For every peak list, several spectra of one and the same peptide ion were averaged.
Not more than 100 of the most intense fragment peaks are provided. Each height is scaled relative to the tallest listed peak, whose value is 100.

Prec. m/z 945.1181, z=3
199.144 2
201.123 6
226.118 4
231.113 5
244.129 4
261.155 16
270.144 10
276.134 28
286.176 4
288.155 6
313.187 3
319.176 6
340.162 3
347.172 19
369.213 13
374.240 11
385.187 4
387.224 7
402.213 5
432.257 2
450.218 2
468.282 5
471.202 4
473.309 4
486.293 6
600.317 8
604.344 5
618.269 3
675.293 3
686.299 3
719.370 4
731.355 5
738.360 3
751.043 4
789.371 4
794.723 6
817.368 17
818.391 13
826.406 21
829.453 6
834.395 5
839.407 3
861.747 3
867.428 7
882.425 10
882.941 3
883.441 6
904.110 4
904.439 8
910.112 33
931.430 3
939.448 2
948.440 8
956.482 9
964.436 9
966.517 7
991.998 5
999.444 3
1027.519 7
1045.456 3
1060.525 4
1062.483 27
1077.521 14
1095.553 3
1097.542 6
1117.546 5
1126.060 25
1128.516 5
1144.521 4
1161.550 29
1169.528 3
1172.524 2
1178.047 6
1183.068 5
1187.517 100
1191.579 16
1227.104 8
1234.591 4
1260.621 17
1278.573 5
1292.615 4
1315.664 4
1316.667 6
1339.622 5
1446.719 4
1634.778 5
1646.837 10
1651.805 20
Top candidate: GAFAMGGM(+57.02)AAFIPSKDEEHNNQVLNK, 50% or GAFAM(+57.02)GGMAAFIPSKDEEHNNQVLNK, 50%
Protein match: Malate synthase A (aceB, P08997)
Location: 323-348
Organism: Escherichia coli
Assignments for the first candidate: 244.13 -> y(2)-17 | 261.16 -> y(2) | 276.13 -> b(3) | 313.19 -> PSK internal | 319.18 -> a(4) | 347.17 -> b(4) | 374.24 -> y(3) | 473.31 -> y(4) | 686.30 -> PSKDEE internal | 826.41 -> y(14)^2+ | 829.45 -> y(7) | 882.94 -> y(15)^2+ | 883.44 -> y(15)^2+ M+1 | 939.45 -> p-17^3+ | 956.48 -> y(16)^2+ | 966.52 -> y(8) | 992.00 -> y(17)^2+ | 1027.52 -> y(18)^2+ | 1095.55 -> y(9) | 1339.62 -> y(11) | 1634.78 -> y(14)-17 | 1651.81 -> y(14)

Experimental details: Species: Escherichia coli. The fragments were produced by HCD.